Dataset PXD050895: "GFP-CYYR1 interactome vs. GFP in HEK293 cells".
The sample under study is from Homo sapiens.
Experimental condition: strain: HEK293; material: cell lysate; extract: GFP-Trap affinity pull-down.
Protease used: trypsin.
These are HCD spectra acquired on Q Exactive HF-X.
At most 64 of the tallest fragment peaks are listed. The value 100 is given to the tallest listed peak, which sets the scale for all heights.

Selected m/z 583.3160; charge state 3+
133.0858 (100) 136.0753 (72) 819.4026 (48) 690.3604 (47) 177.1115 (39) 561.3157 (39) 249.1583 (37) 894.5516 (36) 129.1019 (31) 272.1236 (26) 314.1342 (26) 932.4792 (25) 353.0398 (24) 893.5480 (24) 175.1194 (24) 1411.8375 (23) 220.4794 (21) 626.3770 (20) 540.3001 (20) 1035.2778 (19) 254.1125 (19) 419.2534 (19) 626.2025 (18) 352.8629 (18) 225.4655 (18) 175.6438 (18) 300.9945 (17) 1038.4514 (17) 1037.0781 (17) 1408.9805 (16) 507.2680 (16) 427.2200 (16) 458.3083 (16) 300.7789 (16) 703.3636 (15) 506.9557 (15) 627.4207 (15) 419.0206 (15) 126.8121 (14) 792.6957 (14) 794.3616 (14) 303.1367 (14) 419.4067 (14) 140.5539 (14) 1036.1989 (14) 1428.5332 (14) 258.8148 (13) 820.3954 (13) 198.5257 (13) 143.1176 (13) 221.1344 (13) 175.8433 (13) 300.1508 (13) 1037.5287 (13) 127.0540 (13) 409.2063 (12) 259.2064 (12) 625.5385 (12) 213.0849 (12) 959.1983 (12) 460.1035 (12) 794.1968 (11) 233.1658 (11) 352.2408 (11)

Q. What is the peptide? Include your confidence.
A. YLPDTLLLEECGLLR
Probability correct: 99%

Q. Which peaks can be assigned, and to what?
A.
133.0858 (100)[?] 136.0753 (72)[imm Y] 819.4026 (48)[y7+] 690.3604 (47)[y6+] 177.1115 (39)[?] 561.3157 (39)[y5+] 249.1583 (37)[a2+] 894.5516 (36)[?] 129.1019 (31)[?] 272.1236 (26)[?] 314.1342 (26)[internal PDT] 932.4792 (25)[y8+] 353.0398 (24)[?] 893.5480 (24)[?] 175.1194 (24)[y1+] 1411.8375 (23)[?] 220.4794 (21)[?] 626.3770 (20)[?] 540.3001 (20)[internal PDTLL] 1035.2778 (19)[?] 254.1125 (19)[?] 419.2534 (19)[?] 626.2025 (18)[?] 352.8629 (18)[?] 225.4655 (18)[?] 175.6438 (18)[?] 300.9945 (17)[?] 1038.4514 (17)[?] 1037.0781 (17)[?] 1408.9805 (16)[?] 507.2680 (16)[?] 427.2200 (16)[internal LPDT] 458.3083 (16)[y4+] 300.7789 (16)[?] 703.3636 (15)[b6+] 506.9557 (15)[?] 627.4207 (15)[?] 419.0206 (15)[?] 126.8121 (14)[?] 792.6957 (14)[?] 794.3616 (14)[?] 303.1367 (14)[?] 419.4067 (14)[?] 140.5539 (14)[?] 1036.1989 (14)[?] 1428.5332 (14)[?] 258.8148 (13)[?] 820.3954 (13)[?] 198.5257 (13)[?] 143.1176 (13)[?] 221.1344 (13)[?] 175.8433 (13)[?] 300.1508 (13)[?] 1037.5287 (13)[?] 127.0540 (13)[?] 409.2063 (12)[?] 259.2064 (12)[?] 625.5385 (12)[?] 213.0849 (12)[?] 959.1983 (12)[?] 460.1035 (12)[?] 794.1968 (11)[?] 233.1658 (11)[?] 352.2408 (11)[?]